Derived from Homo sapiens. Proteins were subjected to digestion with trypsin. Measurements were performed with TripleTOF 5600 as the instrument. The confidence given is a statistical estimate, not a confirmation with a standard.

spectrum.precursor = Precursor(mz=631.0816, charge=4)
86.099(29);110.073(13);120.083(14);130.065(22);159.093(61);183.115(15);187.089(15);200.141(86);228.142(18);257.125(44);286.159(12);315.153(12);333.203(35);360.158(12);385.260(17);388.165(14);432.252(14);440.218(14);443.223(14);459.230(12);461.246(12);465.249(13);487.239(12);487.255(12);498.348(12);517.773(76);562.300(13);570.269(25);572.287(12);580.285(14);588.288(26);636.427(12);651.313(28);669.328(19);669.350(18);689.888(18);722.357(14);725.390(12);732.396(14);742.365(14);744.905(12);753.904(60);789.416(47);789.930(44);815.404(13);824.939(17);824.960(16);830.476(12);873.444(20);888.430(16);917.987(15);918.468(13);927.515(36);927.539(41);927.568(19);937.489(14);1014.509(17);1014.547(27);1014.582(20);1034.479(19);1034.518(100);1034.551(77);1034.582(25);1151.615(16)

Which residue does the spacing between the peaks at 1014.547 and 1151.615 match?
The spacing of 137.068 matches histidine (H), whose residue mass is 137.059.

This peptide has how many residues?
The peptide has 25 residues.

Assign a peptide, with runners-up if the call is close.
AGQMVTVWAAGAGVAHSPPSTLVWK
Certainty: secure, 99%
Other possibilities: -

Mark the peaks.
159.093 imm(W), 753.904 y15++, 789.416 y16++, 257.125 b3+, 927.539 y8+, 86.099 imm(L/I), 1014.547 y9+, 588.288 b6+, 570.269 b6-H2O+, 873.444 b8+, 669.328 b7-H2O+, 689.888 y13++, 824.939 y17++, 1151.615 y10+, 917.987 y18++, 388.165 b4+, 110.073 imm(H), 725.390 y14++, 744.905 y15-H2O++, 830.476 y7+, 487.239 b5+

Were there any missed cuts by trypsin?
No missed cleavages.

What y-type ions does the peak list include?
y7, y8, y9, y10, y13, y14, y15, y16, y17 and y18.

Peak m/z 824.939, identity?
m/z 824.939 = y17++; the last 17 residues (AAGAGVAHSPPSTLVWK), charge 2+.

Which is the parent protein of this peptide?
Lamin-B2 (LMNB2, Q03252), residues 525 to 549.